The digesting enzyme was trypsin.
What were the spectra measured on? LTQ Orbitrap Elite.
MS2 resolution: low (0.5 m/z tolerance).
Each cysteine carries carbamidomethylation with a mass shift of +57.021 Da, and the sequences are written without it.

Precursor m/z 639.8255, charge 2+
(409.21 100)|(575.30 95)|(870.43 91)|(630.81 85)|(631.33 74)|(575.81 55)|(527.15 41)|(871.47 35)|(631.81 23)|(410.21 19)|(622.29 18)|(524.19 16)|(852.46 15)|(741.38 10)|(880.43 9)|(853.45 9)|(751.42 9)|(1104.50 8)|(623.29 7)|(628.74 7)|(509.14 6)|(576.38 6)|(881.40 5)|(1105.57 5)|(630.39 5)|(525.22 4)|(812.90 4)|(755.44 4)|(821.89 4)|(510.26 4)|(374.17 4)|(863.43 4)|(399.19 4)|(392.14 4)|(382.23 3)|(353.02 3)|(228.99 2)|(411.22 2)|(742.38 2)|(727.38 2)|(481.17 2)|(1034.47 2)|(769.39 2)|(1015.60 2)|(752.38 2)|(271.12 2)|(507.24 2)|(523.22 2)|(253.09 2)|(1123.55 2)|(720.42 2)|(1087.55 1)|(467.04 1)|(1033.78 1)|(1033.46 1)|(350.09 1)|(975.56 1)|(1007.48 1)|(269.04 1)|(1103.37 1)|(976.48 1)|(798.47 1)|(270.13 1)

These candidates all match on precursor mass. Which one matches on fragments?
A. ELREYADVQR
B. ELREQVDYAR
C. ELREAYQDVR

Answer: B
Matches among the b and y ions: 6 for A, 11 for B and 5 for C.

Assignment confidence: 99%
Identified fragments: 409.21 (y(3)), 524.19 (y(4)), 751.42 (y(6)), 880.43 (y(7)), 575.30 (y(9)²⁺), 399.19 (b(3)), 755.44 (b(6)), 870.43 (b(7)), 1033.46 (b(8)), 1104.50 (b(9)), 392.14 (y(3)-NH3), 863.43 (y(7)-NH3), 382.23 (b(3)-NH3), 852.46 (b(7)-H2O), 727.38 (a(6)), 630.81 (precursor-H2O²⁺), 410.21 (y(3) iso1), 525.22 (y(4) iso1), 752.38 (y(6) iso1), 853.45 (b(7)-H2O iso1), 871.47 (b(7) iso1), 881.40 (y(7) iso1), 1105.57 (b(9) iso1)